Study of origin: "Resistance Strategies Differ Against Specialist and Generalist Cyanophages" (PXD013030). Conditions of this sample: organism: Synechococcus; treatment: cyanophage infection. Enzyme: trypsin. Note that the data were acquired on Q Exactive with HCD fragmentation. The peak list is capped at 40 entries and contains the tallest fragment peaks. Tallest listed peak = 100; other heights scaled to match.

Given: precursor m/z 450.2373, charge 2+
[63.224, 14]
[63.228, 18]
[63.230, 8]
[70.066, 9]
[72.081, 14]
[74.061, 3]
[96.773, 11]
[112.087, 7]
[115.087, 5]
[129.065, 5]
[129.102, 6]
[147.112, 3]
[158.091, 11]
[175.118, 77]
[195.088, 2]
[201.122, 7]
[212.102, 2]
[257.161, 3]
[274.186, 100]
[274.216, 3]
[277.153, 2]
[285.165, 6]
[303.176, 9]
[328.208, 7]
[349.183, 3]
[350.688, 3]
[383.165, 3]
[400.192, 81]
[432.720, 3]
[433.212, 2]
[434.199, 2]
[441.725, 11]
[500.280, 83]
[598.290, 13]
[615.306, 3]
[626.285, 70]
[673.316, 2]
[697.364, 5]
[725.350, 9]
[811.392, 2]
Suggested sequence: AGRDPEVR
Posterior probability: 98%
Not ruled out: -
Chemical formula: C36H62N14O13
Theoretical neutral mass: 898.4621 Da
Error: -2.3 ppm
Matched intensity: 81%
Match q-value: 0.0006
Explained peaks:
y2: 274.186
y4: 500.280
b4: 400.192
y1: 175.118
b6: 626.285
immonium V: 72.081
a6: 598.290
parent-17^2: 441.725
y1-17: 158.091
b7: 725.350
immonium P: 70.066
immonium R-17: 112.087
b3: 285.165
b2: 129.065
a7: 697.364
y5: 615.306
y2-17: 257.161
b4-17: 383.165